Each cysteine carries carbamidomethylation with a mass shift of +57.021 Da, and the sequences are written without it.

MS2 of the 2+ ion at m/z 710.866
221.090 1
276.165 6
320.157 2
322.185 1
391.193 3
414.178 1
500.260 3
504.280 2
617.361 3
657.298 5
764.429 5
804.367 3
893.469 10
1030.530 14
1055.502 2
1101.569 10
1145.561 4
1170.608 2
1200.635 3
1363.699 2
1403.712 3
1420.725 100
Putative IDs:
1. GYVAHEFILDTR - 99%
Theoretical neutral mass: 1419.7147 Da
Matched intensity: 94%
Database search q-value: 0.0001
From protein: Glycine dehydrogenase (decarboxylating), mitochondrial (Gldc, Q91W43)
Taxon: Mus musculus
Order taken from the database: T11-R12
Matched peaks:
221.090	b2
276.165	y2
320.157	b3
391.193	b4
414.178	internal-HEF
504.280	y4
617.361	y5
657.298	b6
764.429	y6
804.367	b7
893.469	y7
1030.530	b9
1101.569	y9
1145.561	b10
1200.635	y10
1363.699	y11
1420.725	precursor

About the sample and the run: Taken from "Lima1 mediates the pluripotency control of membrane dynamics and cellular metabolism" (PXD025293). The biological source of the sample is Mus musculus. Proteins were digested with trypsin. The data come from timsTOF Pro. The peak lists were processed by MaxQuant, which moves fragments of known charge to their 1+ m/z.